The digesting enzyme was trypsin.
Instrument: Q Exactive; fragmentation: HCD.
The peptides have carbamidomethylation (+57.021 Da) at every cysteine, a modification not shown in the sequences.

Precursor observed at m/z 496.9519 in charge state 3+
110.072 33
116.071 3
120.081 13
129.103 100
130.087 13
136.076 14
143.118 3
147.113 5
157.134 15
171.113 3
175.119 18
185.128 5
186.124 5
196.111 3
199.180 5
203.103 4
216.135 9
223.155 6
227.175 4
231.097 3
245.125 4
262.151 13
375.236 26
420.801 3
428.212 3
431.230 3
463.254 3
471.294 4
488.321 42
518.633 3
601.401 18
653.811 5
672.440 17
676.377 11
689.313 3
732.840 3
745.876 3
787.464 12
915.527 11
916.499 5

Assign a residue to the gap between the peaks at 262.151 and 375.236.
The distance between the peaks is 113.085, which fits the residue mass of leucine or isoleucine (L/I), 113.084.

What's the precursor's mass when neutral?
By the relation M = (m/z − 1.00728) × 3, M is 1487.834 Da.

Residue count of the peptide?
The peptide is 13 residues long.

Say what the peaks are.
175.12: y(1), 245.13: y(2)-NH3, 262.15: y(2), 375.24: y(3), 428.21: b(4)-H2O, 471.29: y(4)-NH3, 488.32: y(4), 601.40: y(5), 672.44: y(6), 787.46: y(7), 915.53: y(8)

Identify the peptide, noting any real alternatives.
KTESKQDALLLSR
Posterior probability: 0.99